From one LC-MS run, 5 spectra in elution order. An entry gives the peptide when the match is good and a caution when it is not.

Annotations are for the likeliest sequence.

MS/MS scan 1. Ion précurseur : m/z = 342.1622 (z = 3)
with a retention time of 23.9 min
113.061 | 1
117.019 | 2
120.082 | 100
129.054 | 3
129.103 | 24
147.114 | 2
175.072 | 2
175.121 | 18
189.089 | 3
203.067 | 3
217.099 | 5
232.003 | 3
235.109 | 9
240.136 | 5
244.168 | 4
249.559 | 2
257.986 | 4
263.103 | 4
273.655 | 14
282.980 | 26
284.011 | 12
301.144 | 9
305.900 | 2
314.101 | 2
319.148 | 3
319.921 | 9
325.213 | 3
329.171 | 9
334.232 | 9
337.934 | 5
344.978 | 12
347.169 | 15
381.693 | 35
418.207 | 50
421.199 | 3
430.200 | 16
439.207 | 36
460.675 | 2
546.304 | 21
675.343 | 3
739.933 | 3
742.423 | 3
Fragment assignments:
175.121 y1
347.169 y3
418.207 y4
546.304 y5
273.655 y5^2
675.343 y6
381.693 y7^2
439.207 y8^2
263.103 b2
329.171 y6-18^2
430.200 y8-18^2
235.109 a2
175.072 int. DS-28
203.067 int. DS
120.082 imm(F)
Top candidate: FDSEKAGDR (confidence 99%)
Modifications: none
Mass error: +2.6 ppm
Protein's organism: Homo sapiens

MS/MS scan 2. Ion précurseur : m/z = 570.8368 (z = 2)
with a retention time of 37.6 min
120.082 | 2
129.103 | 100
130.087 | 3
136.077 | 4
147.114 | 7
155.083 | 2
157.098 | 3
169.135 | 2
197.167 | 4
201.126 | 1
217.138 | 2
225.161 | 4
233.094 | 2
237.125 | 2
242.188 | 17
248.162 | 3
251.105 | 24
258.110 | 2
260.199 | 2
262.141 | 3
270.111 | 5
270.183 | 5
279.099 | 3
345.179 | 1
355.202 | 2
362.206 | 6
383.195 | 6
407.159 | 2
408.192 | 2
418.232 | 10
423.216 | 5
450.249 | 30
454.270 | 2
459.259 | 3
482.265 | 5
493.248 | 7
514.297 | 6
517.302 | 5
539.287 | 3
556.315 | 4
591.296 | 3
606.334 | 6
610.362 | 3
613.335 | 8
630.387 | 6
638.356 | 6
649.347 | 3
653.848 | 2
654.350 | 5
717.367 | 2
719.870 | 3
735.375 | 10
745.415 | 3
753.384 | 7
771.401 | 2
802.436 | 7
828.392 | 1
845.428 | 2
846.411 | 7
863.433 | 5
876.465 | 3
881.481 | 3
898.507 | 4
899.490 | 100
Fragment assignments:
147.114 y1
262.141 y2
418.232 y4
517.302 y5
630.387 y6
745.415 y7
802.436 y8
899.490 y9
450.249 y9^2
514.297 y10^2
242.188 b2
129.103 y1-18
130.087 y1-17
881.481 y9-18
225.161 b2-17
155.083 int. PG
157.098 int. VG
270.111 int. PGD
270.183 int. LVG
383.195 int. PGDL
482.265 int. PGDLV
539.287 int. PGDLVG
Top candidate: LKPGDLVGVN(deam)K (confidence 99%)
Modifications: deamidation on N10
Mass error: +3.5 ppm
Protein's organism: Homo sapiens

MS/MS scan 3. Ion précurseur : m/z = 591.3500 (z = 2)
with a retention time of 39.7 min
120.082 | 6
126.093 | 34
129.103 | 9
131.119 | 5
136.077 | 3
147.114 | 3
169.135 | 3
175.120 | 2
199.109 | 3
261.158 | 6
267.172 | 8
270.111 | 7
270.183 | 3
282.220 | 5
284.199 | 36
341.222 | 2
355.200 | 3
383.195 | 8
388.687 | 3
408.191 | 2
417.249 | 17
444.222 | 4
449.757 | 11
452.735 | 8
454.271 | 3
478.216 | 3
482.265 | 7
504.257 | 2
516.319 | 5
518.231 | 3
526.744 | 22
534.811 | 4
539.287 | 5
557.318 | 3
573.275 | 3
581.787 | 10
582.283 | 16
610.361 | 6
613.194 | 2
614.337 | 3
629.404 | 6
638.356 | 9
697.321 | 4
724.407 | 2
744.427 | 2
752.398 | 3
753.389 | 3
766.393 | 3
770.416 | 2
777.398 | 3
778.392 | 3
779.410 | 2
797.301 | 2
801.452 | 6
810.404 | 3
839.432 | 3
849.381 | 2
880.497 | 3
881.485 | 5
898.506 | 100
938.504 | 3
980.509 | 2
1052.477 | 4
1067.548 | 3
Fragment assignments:
147.114 y1
261.158 y2
417.249 y4
516.319 y5
629.404 y6
744.427 y7
801.452 y8
898.506 y9
449.757 y9^2
284.199 b2
129.103 y1-18
880.497 y9-18
881.485 y9-17
267.172 b2-17
270.111 int. PGD
270.183 int. LVG
383.195 int. PGDL
482.265 int. PGDLV
539.287 int. PGDLVG
Top candidate: (ac)-LKPGDLVGVNK (confidence 50%); or LK(ac)PGDLVGVNK (confidence 50%)
Positional isomers that this scan does not fully resolve.
Protein's organism: Homo sapiens

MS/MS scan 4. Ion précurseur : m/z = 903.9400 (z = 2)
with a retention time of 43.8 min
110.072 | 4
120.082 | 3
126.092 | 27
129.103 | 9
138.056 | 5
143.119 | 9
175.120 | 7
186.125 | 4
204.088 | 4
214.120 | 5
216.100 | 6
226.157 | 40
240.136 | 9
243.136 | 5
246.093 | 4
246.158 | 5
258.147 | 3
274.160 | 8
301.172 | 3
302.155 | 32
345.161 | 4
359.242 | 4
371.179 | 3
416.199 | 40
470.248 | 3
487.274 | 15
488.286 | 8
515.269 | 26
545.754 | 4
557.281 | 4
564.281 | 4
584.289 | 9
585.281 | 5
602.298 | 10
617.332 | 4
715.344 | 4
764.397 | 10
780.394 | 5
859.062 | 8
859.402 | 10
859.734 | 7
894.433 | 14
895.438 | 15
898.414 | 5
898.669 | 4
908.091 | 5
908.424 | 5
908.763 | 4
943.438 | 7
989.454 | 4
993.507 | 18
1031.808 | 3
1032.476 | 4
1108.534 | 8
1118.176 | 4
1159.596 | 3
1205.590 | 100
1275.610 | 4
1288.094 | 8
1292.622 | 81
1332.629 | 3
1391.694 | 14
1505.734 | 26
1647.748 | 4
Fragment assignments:
175.120 y1
246.158 y2
359.242 y3
488.286 y4
617.332 y5
780.394 y6
894.433 y7
993.507 y8
1108.534 y9
1205.590 y10
1292.622 y11
1391.694 y12
1505.734 y13
302.155 b2
416.199 b3
515.269 b4
602.298 b5
584.289 b5-18
585.281 b5-17
143.119 a1
274.160 a2
487.274 a4
895.438 prec-17^2
186.125 int. NV-28
214.120 int. NV
243.136 int. EL
246.093 int. MN
345.161 int. MNV
Top candidate: (ac)-KMNVSPDVNYEELAR (confidence 90%); or K(ac)MNVSPDVNYEELAR (confidence 10%)
Positional isomers that this scan does not fully resolve.
Modifications: acetylation on the N-terminus
Mass error: +2.0 ppm
Protein's organism: Homo sapiens

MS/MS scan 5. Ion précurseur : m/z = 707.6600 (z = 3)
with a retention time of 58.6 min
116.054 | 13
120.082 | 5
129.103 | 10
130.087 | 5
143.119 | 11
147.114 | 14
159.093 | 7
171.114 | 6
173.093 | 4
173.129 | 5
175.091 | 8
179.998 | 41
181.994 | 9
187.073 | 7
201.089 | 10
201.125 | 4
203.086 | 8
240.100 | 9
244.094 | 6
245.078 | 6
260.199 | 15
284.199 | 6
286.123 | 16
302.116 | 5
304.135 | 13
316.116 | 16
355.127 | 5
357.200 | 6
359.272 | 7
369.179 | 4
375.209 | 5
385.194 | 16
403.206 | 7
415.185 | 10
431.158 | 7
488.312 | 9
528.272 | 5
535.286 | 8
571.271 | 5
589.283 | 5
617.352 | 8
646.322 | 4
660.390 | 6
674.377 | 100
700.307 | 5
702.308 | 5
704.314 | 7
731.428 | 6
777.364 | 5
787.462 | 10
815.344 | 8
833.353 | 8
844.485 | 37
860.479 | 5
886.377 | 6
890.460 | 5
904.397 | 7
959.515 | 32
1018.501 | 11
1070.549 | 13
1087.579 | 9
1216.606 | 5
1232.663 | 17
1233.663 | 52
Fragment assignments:
147.114 y1
260.199 y2
359.272 y3
488.312 y4
617.352 y5
674.377 y6
787.462 y7
844.485 y8
959.515 y9
1087.579 y10
1216.606 y11
203.086 b2
304.135 b3
403.206 b4
589.283 b5
704.314 b6
833.353 b7
904.397 b8
129.103 y1-18
130.087 y1-17
1070.549 y10-17
535.286 y10-18^2
286.123 b3-18
385.194 b4-18
571.271 b5-18
815.344 b7-18
886.377 b8-18
175.091 a2
375.209 a4
143.119 int. GI-28
171.114 int. GI
173.093 int. AT
173.129 int. TV-28
187.073 int. GE
201.089 int. EA
201.125 int. TV
244.094 int. QD
245.078 int. DE
302.116 int. WD
316.116 int. DEA
415.185 int. GEEV
431.158 int. WDE
159.093 imm(W)
Top candidate: MATVWDEAEQDGIGEEVLK picked at isotope +1 (confidence 80%); or MATVWDEAEQ(deam)DGIGEEVLK (confidence 10%)
A deamidated peptide is hard to tell from a heavier isotope of the unmodified one.
Protein's organism: Homo sapiens

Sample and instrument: Taxonomy: Homo sapiens. Digestion protease: trypsin. Ion dissociation was performed by HCD.